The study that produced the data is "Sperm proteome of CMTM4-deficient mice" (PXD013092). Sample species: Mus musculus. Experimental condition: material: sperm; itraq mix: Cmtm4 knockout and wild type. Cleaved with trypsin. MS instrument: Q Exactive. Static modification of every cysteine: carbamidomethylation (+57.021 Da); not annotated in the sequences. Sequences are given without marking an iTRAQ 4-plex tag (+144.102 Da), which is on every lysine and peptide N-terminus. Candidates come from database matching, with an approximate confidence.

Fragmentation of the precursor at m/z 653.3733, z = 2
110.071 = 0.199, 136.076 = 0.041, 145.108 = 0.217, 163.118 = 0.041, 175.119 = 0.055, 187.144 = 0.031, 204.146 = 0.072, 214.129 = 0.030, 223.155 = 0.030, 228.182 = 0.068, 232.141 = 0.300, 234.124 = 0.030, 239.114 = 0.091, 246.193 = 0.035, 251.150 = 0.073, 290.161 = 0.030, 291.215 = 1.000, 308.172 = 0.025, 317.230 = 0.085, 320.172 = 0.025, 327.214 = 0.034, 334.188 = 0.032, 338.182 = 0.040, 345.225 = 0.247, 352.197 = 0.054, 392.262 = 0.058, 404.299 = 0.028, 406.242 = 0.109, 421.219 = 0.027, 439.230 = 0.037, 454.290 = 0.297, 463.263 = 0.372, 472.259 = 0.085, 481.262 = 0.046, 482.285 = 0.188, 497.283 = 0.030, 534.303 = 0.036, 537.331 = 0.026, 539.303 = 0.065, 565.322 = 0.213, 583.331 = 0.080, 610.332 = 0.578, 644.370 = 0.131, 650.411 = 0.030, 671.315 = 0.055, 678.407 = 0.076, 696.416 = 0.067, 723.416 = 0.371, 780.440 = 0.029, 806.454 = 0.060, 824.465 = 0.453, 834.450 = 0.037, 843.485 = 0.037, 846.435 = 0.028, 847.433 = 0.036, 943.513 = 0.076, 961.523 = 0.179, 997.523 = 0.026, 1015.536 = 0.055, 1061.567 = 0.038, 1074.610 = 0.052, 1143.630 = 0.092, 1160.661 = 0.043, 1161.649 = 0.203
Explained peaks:
291.215 → y1
406.242 → y2
463.263 → y3
610.332 → y4
723.416 → y5
824.465 → y6
961.523 → y7
481.262 → y7²⁺
1074.610 → y8
232.141 → b1
345.225 → b2
482.285 → b3
583.331 → b4
696.416 → b5
843.485 → b6
1015.536 → b8
806.454 → y6-H2O
943.513 → y7-H2O
472.259 → y7-H2O²⁺
327.214 → b2-H2O
565.322 → b4-H2O
678.407 → b5-H2O
997.523 → b8-H2O
204.146 → a1
317.230 → a2
454.290 → a3
644.370 → prec-H2O²⁺
223.155 → int LH-CO
239.114 → int HT
251.150 → int LH
334.188 → int LHT-H2O
352.197 → int LHT
110.071 → H immonium
145.108 → whole tag
Match: SLHTLFGDK, 0.99
Molecular formula: C54[13C]6H96N14[15N]2O16; Bonds covered: 8 of 8; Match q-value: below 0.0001